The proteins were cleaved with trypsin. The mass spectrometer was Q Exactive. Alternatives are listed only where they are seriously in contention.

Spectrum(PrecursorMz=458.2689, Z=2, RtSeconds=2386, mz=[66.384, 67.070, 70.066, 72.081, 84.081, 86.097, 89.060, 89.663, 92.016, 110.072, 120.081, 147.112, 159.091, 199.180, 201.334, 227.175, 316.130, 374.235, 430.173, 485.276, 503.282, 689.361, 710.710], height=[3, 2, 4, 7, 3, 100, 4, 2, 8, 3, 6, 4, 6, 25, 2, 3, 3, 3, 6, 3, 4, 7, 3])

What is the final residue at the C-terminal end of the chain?
That is lysine (K).

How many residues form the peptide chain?
Length: 7 residues.

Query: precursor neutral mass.
Take the m/z, subtract 1.00728, multiply what remains by 2, and you get 914.523 Da.

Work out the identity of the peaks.
y1 147.112, y3 374.235, y4 503.282, y5 689.361, b2 227.175, y4-H2O 485.276, a2 199.180, internal WE 316.130, internal WEN 430.173, imm(K-NH3) 84.081, imm(L/I) 86.097, imm(W) 159.091

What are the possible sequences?
IIWENIK (98%)

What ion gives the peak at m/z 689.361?
Peak m/z 689.361 -> y5: the last 5 residues (WENIK), charge 1+.

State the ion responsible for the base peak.
m/z 86.097: imm(L/I), the immonium ion of leucine or isoleucine.

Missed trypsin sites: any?
The peptide contains none.

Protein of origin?
isocitrate dehydrogenase (NADP(+)) (LOC103517970, A0A3Q0JEQ3), residues 46 to 52.